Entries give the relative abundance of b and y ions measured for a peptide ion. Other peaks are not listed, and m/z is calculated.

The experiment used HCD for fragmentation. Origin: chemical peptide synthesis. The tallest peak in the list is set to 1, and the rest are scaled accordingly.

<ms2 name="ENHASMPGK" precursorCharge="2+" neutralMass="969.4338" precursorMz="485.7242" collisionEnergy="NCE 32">
<productMz>147.113 301.187 364.181 381.152 421.203 590.297</productMz>
<RelativeIntensity>0.40 1.00 0.23 0.27 0.21 0.45</RelativeIntensity>
<assignment>"y1+" "y3+" "y7++" "b3+" "y8++" "y6+"</assignment>
</ms2>

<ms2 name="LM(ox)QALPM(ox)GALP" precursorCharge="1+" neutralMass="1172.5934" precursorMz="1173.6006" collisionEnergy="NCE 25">
<productMz>261.127 389.185 460.222 504.249 573.307 601.301 670.359 714.385 785.423 817.395 874.416 913.481 945.453 1058.537</productMz>
<RelativeIntensity>0.01 0.04 0.15 0.05 0.23 1.00 0.10 0.06 0.01 0.04 0.04 0.01 0.26 0.54</RelativeIntensity>
<assignment>"b2+" "b3+" "b4+" "y5+" "b5+" "y6+" "b6+" "y7+" "y8+" "b7+" "b8+" "y9+" "b9+" "b10+"</assignment>
</ms2>

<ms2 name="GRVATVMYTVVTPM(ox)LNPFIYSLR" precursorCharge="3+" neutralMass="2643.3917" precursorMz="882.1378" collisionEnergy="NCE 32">
<productMz>175.119 375.235 538.298 584.352 639.847 683.863 715.392 878.455 895.504 979.503 1009.547 1078.571 1122.631 1177.640 1278.688 1366.719</productMz>
<RelativeIntensity>0.19 0.17 0.22 0.24 0.27 0.56 0.41 0.23 1.00 0.36 0.46 0.69 0.22 0.37 0.45 0.77</RelativeIntensity>
<assignment>"y1+" "y3+" "y4+" "b6+" "b12++" "y11++" "b7+" "b8+" "y7+" "b9+" "y8+" "b10+" "y9+" "b11+" "b12+" "y11+"</assignment>
</ms2>

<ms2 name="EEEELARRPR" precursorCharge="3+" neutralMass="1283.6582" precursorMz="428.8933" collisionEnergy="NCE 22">
<productMz>175.119 259.092 272.172 292.691 328.209 384.751 388.135 449.272 507.254 513.794 555.781 578.315</productMz>
<RelativeIntensity>0.02 0.13 0.02 0.01 0.05 0.15 0.02 0.24 0.02 1.00 0.03 0.28</RelativeIntensity>
<assignment>"y1+" "b2+" "y2+" "y4++" "y5++" "y6++" "b3+" "y7++" "b8++" "y8++" "b9++" "y9++"</assignment>
</ms2>

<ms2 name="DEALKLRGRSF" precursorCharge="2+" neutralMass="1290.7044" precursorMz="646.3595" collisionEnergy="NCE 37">
<productMz>166.086 245.077 253.118 316.114 429.198 466.241 488.806 520.304 524.325 563.820 588.846 670.377 826.478 863.521</productMz>
<RelativeIntensity>0.55 1.00 0.06 0.77 0.08 0.19 0.06 0.15 0.44 0.18 0.84 0.07 0.06 0.06</RelativeIntensity>
<assignment>"y1+" "b2+" "y2+" "b3+" "b4+" "y4+" "y8++" "b9++" "y9++" "b10++" "y10++" "b6+" "b7+" "y7+"</assignment>
</ms2>

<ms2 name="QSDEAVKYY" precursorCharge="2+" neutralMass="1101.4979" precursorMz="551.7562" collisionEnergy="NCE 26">
<productMz>182.081 216.098 331.125 345.145 386.697 460.167 461.219 473.239 531.205 572.308 630.273 643.345 758.368 772.388 887.415 921.431 974.447</productMz>
<RelativeIntensity>0.57 0.15 0.06 0.60 0.02 0.05 0.10 1.00 0.09 0.43 0.11 0.52 0.08 0.13 0.35 0.12 0.19</RelativeIntensity>
<assignment>"y1+" "b2+" "b3+" "y2+" "y6++" "b4+" "b8++" "y3+" "b5+" "y4+" "b6+" "y5+" "b7+" "y6+" "y7+" "b8+" "y8+"</assignment>
</ms2>

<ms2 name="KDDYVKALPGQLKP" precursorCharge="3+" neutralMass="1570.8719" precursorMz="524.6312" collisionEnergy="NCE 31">
<productMz>116.071 244.129 244.166 271.668 320.195 359.156 376.737 410.714 467.256 476.303 522.219 542.330 544.293 608.322 621.288 639.382 664.864 722.396 728.912 749.383 752.466 820.420 823.504 933.504 1087.578 1215.637 1328.721</productMz>
<RelativeIntensity>1.00 0.07 0.17 0.03 0.48 0.08 0.07 0.18 0.30 0.03 0.09 0.16 0.08 0.37 0.37 0.88 0.21 0.11 0.09 0.20 0.09 0.16 0.14 0.30 0.04 0.12 0.07</RelativeIntensity>
<assignment>"y1+" "b2+" "y2+" "y5++" "y6++" "b3+" "y7++" "b7++" "b8++" "y9++" "b4+" "y5+" "b10++" "b11++" "b5+" "y6+" "b12++" "y13++" "b13++" "b6+" "y7+" "b7+" "y8+" "b8+" "b10+" "b11+" "b12+"</assignment>
</ms2>

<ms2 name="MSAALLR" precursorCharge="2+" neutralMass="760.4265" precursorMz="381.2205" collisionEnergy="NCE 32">
<productMz>175.119 219.080 236.666 288.203 290.117 361.154 401.287 472.324 543.361 630.393</productMz>
<RelativeIntensity>0.29 0.08 0.01 0.07 0.02 0.01 0.14 0.30 0.53 1.00</RelativeIntensity>
<assignment>"y1+" "b2+" "y4++" "y2+" "b3+" "b4+" "y3+" "y4+" "y5+" "y6+"</assignment>
</ms2>